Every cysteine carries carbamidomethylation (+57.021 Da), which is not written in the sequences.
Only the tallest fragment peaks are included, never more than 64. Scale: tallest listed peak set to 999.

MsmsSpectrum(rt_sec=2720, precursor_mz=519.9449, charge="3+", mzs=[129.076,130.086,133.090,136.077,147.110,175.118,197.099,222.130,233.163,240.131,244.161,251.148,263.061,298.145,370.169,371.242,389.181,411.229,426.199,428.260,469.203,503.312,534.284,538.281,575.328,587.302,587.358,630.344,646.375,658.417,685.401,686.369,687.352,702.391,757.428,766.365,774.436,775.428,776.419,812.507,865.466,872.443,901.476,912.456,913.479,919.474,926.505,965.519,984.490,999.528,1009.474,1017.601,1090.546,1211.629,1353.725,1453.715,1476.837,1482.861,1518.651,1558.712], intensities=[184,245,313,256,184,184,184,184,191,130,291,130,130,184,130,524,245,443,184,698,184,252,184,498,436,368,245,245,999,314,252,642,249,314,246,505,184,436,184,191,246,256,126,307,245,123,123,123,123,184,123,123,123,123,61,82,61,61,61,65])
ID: KSEIEVPEAFGPVR, 50% or KSELEVPEAFGPVR, 50%
Fragment matches (first sequence): 428.260 is y4, 686.369 is b6, 371.242 is y3, 411.229 is y4-NH3, 575.328 is y5, 587.302 is b5, 912.456 is b8, 175.118 is y1

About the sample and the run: Taxon: Cyprinus carpio. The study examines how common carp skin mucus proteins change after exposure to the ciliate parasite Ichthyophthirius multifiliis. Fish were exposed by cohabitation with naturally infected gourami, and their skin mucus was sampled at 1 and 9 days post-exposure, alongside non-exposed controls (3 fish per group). Sample conditions: material: skin mucus; treatment: non-exposed control; group: non-exposed control. Protease for the digest: trypsin. Mass spectrometer: TripleTOF 5600.